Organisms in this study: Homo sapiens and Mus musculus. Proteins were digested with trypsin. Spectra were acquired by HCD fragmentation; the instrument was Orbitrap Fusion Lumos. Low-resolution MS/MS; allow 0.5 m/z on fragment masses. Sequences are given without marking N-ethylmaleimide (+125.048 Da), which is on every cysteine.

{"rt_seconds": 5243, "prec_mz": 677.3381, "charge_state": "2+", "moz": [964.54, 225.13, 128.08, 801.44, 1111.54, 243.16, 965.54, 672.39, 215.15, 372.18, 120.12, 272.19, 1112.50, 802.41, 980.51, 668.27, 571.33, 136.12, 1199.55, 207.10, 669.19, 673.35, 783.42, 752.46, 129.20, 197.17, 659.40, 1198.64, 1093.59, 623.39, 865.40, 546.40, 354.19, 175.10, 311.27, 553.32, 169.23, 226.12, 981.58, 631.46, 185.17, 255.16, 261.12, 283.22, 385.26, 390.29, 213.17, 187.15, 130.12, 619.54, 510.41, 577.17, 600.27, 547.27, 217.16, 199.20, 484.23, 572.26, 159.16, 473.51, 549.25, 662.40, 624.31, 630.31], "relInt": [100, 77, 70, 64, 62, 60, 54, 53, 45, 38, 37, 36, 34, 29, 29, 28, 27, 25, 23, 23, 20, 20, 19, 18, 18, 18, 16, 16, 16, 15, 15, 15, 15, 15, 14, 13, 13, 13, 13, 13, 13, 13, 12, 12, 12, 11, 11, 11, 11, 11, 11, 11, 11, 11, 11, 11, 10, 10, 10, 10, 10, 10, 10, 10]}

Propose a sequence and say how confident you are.
(ac)-LSFYETGEIPR
Certainty: 85%
Alternative assignments: -

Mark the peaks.
| m/z | ion |
|---|---|
| 120.12 | immonium F |
| 128.08 | a1 |
| 136.12 | immonium Y |
| 175.10 | y1 |
| 215.15 | a2 |
| 225.13 | b2-H2O |
| 243.16 | b2 |
| 255.16 | y2-NH3 |
| 272.19 | y2 |
| 372.18 | b3-H2O |
| 385.26 | y3 |
| 390.29 | b3 |
| 553.32 | b4 |
| 571.33 | y5 |
| 572.26 | y5 isotope |
| 668.27 | parent-H2O²⁺ |
| 672.39 | y6 |
| 673.35 | y6 isotope |
| 783.42 | b6 |
| 801.44 | y7 |
| 802.41 | y7 isotope |
| 964.54 | y8 |
| 965.54 | y8 isotope |
| 1093.59 | y9-H2O |
| 1111.54 | y9 |
| 1112.50 | y9 isotope |
| 1198.64 | y10 |

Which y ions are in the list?
y1, y2, y3, y5, y6, y7, y8, y9 and y10.

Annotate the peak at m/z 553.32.
m/z 553.32 is due to b4, that is, the first 4 residues (LSFY), charge 1+.

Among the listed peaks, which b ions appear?
b2, b3, b4 and b6.

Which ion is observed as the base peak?
m/z 964.54 is due to y8, that is, the last 8 residues (YETGEIPR), charge 1+.